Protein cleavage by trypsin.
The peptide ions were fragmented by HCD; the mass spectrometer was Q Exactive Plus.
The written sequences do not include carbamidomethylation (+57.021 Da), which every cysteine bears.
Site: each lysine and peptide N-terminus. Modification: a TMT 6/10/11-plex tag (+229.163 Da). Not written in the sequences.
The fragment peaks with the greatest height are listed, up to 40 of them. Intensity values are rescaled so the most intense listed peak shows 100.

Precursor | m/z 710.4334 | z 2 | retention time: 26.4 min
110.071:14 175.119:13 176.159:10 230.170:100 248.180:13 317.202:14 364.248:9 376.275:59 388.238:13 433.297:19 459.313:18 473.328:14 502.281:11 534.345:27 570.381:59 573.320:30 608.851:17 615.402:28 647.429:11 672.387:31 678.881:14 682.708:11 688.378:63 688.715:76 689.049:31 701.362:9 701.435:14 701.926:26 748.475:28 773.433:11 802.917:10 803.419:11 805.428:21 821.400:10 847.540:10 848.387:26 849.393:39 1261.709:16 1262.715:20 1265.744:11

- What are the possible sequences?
  SANAVTLTGK [99%]

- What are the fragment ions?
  {"y1": 376.28, "y2": 433.30, "y3": 534.35, "y4": 647.43, "y5": 748.48, "y6": 847.54, "b1": 317.20, "b2": 388.24, "b3": 502.28, "b4": 573.32, "b5": 672.39, "b6": 773.43, "tag ion": 230.17}